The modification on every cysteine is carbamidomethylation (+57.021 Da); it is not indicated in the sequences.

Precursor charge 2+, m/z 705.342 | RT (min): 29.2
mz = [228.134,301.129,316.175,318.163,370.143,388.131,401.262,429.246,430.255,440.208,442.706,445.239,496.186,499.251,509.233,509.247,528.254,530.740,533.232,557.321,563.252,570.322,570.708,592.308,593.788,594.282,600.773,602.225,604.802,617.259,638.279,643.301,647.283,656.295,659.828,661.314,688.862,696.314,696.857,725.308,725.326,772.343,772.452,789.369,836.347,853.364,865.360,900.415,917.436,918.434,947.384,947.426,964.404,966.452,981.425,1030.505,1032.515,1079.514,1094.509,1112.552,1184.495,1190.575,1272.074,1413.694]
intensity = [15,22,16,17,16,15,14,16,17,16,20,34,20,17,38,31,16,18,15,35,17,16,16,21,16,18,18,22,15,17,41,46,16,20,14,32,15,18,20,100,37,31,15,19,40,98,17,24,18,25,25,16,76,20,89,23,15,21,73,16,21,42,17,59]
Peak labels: 509.233 = y4, 638.279 = y5 +E, 725.308 = y6 +S, 853.364 = y7 +Q, 981.425 = y8 +Q, 1094.509 = y9 +L, 429.246 = b4, 557.321 = b5 +Q, 445.239 = y4-CH4SO, 661.314 = y6-CH4SO, 789.369 = y7-CH4SO, 836.347 = y7-NH3, 964.404 = y8-NH3, 1030.505 = y9-CH4SO, 1190.575 = y10-NH3
Candidate peptides:
1. MALLQQSESQM(ox)K (99%)
Modified residues: oxidation on M11; Chemical formula: C57H100N16O21S2; Matched intensity: 43%; Backbone bonds with an ion: 6 of 11; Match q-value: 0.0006; Source protein: Moesin-like isoform X1 (LOC113091339, A0A6P6NVC3); Location: 401-412; Measured neutral mass: 1408.669 Da

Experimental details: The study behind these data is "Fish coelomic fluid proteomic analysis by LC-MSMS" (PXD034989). Whole fluids stacked on NuPAGE gel and in-gel trypsin digested; HPLC fractions digested in solution. nanoLC on Aurora C18 column with 120 min (fluids) or 40 min (fractions) gradient, timsTOF Pro PASEF DDA. Cleaved with trypsin. These spectra were measured on timsTOF Pro.